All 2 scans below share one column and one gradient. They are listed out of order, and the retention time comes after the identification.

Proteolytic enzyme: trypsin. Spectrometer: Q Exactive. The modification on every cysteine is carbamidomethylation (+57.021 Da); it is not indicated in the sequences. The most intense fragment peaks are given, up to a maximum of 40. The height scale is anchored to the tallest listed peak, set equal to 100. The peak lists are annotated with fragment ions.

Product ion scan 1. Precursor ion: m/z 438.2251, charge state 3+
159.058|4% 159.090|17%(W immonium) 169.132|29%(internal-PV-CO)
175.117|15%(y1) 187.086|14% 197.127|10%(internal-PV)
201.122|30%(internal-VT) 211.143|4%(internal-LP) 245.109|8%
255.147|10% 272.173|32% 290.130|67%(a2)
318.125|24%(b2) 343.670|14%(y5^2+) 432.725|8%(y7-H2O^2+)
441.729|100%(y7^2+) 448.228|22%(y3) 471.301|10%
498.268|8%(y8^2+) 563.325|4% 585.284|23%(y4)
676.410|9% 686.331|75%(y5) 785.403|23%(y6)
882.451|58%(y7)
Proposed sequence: MWLPVTHSWR
Chance of being right: 0.99
RT (min): 53.4

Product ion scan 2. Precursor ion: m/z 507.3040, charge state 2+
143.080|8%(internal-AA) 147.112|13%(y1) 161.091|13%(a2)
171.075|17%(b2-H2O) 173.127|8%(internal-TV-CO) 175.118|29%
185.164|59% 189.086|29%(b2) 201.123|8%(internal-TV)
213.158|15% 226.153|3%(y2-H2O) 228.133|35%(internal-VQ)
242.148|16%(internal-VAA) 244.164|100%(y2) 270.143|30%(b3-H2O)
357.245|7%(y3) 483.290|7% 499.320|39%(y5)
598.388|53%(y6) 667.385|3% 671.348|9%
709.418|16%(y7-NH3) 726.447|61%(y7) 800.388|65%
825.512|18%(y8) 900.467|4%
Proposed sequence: STVQVAALPK
Chance of being right: 0.99
RT (min): 30.9